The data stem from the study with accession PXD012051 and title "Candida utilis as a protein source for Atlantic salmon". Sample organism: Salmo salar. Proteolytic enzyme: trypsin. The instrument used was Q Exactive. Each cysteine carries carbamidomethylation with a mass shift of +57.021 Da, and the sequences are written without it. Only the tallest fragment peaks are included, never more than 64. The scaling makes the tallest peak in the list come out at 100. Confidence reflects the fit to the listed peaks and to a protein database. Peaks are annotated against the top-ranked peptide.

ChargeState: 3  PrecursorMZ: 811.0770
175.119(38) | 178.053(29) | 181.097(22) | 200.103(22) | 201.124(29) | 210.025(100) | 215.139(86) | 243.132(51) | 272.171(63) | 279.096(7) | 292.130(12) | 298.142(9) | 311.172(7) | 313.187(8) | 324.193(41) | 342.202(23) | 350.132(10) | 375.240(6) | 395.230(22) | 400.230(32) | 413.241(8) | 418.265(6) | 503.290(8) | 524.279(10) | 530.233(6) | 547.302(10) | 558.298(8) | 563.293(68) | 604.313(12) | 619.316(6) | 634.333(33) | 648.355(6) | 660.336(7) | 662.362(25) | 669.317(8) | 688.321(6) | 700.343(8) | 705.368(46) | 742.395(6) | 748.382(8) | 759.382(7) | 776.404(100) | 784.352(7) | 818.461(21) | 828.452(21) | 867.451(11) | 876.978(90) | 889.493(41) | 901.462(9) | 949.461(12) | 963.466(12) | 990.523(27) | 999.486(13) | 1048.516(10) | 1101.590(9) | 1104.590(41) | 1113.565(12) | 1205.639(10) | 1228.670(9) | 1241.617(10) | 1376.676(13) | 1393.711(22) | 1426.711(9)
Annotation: {"175.12": "y1", "272.17": "y2", "400.23": "y3", "563.29": "y4", "662.36": "y5", "776.40": "y6", "889.49": "y7", "990.52": "y8", "1104.59": "y9", "1205.64": "y10", "1393.71": "y12", "243.13": "b2", "342.20": "b3", "413.24": "b4", "759.38": "y6-NH3", "1376.68": "y12-NH3", "324.19": "b3-H2O", "395.23": "b4-H2O", "558.30": "b5-H2O", "215.14": "a2", "279.10": "internal YD", "292.13": "internal YQ", "350.13": "internal AYD"}
Putative IDs:
1) EIVAYDTFVSTTNTLNVYQPR	very high
Formula: C109H167N27O36
Calculated mass: 2430.2067 Da
Error: +1.0 ppm
Explained intensity: 53%
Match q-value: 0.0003
Protein's organism: Salmo salar
Neutral mass: 2430.209 Da
Stretches of unproven order: E1-I2, Y5-V9, S10-T11